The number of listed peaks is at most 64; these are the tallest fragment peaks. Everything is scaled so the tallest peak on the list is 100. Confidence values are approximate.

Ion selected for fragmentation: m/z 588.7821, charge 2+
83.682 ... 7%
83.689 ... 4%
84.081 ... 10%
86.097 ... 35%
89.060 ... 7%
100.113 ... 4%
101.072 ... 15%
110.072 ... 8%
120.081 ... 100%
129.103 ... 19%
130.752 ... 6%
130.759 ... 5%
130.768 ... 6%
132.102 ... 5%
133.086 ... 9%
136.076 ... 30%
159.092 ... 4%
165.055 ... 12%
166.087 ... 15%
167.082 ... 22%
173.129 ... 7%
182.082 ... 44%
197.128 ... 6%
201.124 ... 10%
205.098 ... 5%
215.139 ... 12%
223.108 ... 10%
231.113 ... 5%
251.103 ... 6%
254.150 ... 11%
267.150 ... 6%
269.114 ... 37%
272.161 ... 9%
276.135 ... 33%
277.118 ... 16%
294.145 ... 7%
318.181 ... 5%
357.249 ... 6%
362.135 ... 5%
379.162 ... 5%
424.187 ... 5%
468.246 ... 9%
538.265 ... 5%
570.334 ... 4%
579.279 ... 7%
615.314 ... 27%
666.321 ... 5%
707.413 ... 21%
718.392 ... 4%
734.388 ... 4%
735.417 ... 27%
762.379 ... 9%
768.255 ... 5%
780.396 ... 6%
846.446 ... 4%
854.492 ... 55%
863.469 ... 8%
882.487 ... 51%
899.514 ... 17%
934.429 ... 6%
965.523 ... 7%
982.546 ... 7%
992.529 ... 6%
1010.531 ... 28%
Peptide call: ELKDFFQSY (confidence 0.99)
Mods: none
Monoisotopic mass: 1175.5499 Da
Explained intensity: 40%
Backbone bonds with an ion: 4 of 8
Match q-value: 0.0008
Source protein: Ras GTPase-activating protein-binding protein 1 (G3BP1, Q13283)
Residues whose order the peaks leave open: E1-L2, K3-F6
Annotated peaks: {"Imm-K-NH3": 84.081, "Imm-L/I": 86.097, "Imm-Q": 101.072, "Imm-F": 120.081, "Imm-Y": 136.076, "y1": 182.082, "a2": 215.139, "y2-H2O": 251.103, "y2": 269.114, "y3-H2O": 379.162, "b4-H2O": 468.246, "KDFF internal": 538.265, "b5-H2O": 615.314, "b6-H2O": 762.379, "b6": 780.396, "y7": 934.429}

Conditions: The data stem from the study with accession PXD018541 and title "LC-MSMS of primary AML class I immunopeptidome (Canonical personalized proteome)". The sample was sourced from Homo sapiens. The sample: material: xenograft tumor from NSG mouse; clinical group: acute myeloid leukemia; extract: MHC class I peptides. The analysis was done without digesting the sample with a protease. The data come from Q Exactive HF.